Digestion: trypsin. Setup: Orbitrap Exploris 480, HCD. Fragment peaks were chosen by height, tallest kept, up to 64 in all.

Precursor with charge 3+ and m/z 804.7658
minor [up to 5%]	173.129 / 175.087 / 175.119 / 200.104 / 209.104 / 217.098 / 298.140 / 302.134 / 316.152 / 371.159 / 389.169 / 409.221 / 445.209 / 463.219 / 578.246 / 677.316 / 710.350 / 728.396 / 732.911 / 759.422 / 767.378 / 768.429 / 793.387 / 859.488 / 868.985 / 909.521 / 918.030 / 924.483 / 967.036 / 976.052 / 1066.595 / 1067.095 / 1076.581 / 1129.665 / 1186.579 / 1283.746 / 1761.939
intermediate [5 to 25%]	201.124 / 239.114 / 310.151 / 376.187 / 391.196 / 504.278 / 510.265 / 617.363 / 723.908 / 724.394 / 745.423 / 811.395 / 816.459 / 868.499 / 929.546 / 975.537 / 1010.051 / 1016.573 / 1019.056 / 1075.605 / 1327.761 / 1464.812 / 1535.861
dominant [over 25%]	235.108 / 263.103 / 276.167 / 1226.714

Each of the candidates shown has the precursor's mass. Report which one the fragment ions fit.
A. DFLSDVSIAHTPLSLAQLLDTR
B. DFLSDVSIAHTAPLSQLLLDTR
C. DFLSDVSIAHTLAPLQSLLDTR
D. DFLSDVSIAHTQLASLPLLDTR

DFLSDVSIAHTPLSLAQLLDTR, candidate A.

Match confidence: very strong, 99%
Annotation: a2 235.108, b2 263.103, y11 1226.714, y2 276.167, y7 816.459, y19^2 1019.056, y12 1327.761, y6 745.423, y5 617.363, y9 1016.573, y4 504.278, b3 376.187, y13 1464.812, y19-H2O^2 1010.051, y20^2 1075.605, y14 1535.861, y13-NH3^2 724.394, y13-H2O^2 723.908, int HT 239.114, int LS 201.124, int AHT 310.151, y3 391.196, y18^2 975.537, y16^2 868.499, y8 929.546, y20-NH3^2 1067.095, int AH 209.104, b4 463.219, y13^2 732.911, int LSD 316.152, y17^2 918.030, y16-H2O^2 859.488, y17-NH3^2 909.521, y6-NH3 728.396, int LS-CO 173.129, int SDV 302.134, int SIAH 409.221, y14-H2O^2 759.422, int SDVS 389.169, y20-H2O^2 1066.595, y1 175.119, y14^2 768.429, b4-H2O 445.209, b11 1186.579, y10 1129.665, b6 677.316, int LSD-H2O 298.140, y18-NH3^2 967.036, b5 578.246, int AQ 200.104